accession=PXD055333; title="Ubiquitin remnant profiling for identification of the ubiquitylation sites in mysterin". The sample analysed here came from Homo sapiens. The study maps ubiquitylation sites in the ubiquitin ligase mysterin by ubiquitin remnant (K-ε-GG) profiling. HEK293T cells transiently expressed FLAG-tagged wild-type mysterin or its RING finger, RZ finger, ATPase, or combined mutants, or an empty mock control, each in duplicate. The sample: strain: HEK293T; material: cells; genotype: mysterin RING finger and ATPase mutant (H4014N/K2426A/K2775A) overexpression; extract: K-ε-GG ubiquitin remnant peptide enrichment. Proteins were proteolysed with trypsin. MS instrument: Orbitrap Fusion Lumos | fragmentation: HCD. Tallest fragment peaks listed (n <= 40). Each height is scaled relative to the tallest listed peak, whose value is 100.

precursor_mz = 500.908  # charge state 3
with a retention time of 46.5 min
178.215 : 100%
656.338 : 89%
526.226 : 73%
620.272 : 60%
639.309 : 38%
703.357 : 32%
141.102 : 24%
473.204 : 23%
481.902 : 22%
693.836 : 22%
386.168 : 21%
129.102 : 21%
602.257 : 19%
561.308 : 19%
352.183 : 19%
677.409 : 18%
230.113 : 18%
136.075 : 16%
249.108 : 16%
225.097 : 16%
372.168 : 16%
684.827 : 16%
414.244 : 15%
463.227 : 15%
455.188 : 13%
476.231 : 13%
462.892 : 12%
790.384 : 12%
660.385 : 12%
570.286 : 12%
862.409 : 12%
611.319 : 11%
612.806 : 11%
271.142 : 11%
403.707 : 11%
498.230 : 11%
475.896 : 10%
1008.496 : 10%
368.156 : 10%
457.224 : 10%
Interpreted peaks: y2 249.108, y3-18 368.156, internal FSH 372.168, y3 386.168, y4-18 455.188, y4 473.204, a4 498.230, b4 526.226, y5-18 602.257, a5 611.319, y5 620.272, b5 639.309, y6 862.409
Plausible peptides:
  [Gln->pyro-Glu]-QREEIK[GG]FSHTE (confident)
PTMs: cyclisation to pyroglutamate on the N-terminus and a diglycine remnant of ubiquitin on K6; Calculated monoisotopic mass: 1499.7005 Da; Share of listed intensity explained: 36%; Organism: Homo sapiens; Order taken from the database: Q1-E4, T10-E11